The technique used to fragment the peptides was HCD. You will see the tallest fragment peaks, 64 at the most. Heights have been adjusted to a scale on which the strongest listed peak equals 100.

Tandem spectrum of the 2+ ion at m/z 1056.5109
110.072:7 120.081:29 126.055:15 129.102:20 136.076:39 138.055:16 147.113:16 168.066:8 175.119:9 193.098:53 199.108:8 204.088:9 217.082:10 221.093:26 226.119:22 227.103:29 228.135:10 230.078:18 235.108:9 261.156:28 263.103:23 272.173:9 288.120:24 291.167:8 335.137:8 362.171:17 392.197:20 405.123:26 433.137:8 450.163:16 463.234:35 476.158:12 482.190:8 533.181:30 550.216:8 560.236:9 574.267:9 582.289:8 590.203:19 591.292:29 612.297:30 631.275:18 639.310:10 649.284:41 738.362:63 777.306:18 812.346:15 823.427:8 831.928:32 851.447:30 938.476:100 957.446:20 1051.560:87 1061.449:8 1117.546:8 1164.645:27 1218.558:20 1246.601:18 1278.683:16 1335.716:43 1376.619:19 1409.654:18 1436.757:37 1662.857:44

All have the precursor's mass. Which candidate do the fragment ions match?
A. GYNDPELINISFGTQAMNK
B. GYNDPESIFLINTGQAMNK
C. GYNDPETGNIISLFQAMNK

Answer: C (GYNDPETGNIISLFQAMNK). Ion types: b and y; matched: 11 for A, 11 for B and 20 for C.

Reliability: 0.99
Peak labels: 147.11 (y1); 261.16 (y2); 392.20 (y3); 463.23 (y4); 591.29 (y5); 738.36 (y6); 851.45 (y7); 938.48 (y8); 1051.56 (y9); 1164.65 (y10); 1278.68 (y11); 1335.72 (y12); 1436.76 (y13); 1662.86 (y15); 831.93 (y15^2); 221.09 (b2); 335.14 (b3); 450.16 (b4); 777.31 (b7); 1061.45 (b10); 129.10 (y1-18); 574.27 (y5-17); 433.14 (b4-17); 193.10 (a2); 199.11 (int. PE-28); 227.10 (int. PE); 228.14 (int. NI); 230.08 (int. ND); 288.12 (int. ETG); 612.30 (int. PETGNI); 120.08 (imm F); 136.08 (imm Y)